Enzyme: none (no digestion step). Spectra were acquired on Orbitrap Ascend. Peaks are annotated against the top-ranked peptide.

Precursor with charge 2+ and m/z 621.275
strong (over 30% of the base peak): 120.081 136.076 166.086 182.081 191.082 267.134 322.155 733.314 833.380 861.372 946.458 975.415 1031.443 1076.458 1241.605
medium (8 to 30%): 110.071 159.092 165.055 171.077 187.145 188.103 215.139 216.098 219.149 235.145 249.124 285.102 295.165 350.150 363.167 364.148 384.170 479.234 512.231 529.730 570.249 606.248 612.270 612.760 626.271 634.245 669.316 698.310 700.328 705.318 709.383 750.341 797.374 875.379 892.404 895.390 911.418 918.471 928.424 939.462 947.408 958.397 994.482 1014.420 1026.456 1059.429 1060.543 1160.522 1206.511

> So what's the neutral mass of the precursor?
M = (m/z − 1.00728) × 2 = 1240.535 Da.

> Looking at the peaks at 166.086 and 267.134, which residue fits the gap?
For a gap of 101.048, the match is threonine (T), with residue mass 101.048.

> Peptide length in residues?
Number of residues: 9.

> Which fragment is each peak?
166.09 y1 +F; 267.13 y2 +T; 892.40 y7; 350.15 b2 +YW; 634.25 b4 +M(ox)H; 733.31 b5 +V; 861.37 b6 +Q; 975.42 b7 +N; 1076.46 b8 +T; 249.12 y2-H2O; 363.17 y3-H2O; 364.15 y3-NH3; 875.38 y7-NH3; 570.25 b4-CH4SO; 669.32 b5-CH4SO; 797.37 b6-CH4SO; 911.42 b7-CH4SO; 958.40 b7-NH3; 1059.43 b8-NH3; 529.73 b8-H2O^2; 322.16 a2; 606.25 a4; 705.32 a5; 833.38 a6; 612.27 precursor-H2O^2; 612.76 precursor-NH3^2; 188.10 NT-CO internal; 216.10 NT internal; 285.10 M(ox)H internal; 384.17 M(ox)HV internal; 479.23 HVQN internal; 512.23 M(ox)HVQ internal; 110.07 H immonium; 120.08 F immonium; 136.08 Y immonium; 159.09 W immonium

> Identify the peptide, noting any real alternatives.
YWM(ox)HVQNTF [99%]

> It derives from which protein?
Kelch-like protein 24 (KLHL24, Q6TFL4), residues 523 to 531.

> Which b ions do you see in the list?
b2, b4, b5, b6, b7 and b8.

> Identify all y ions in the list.
y1, y2 and y7.

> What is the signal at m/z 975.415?
m/z 975.415 is due to b7, that is, the first 7 residues (YWMHVQN), charge 1+.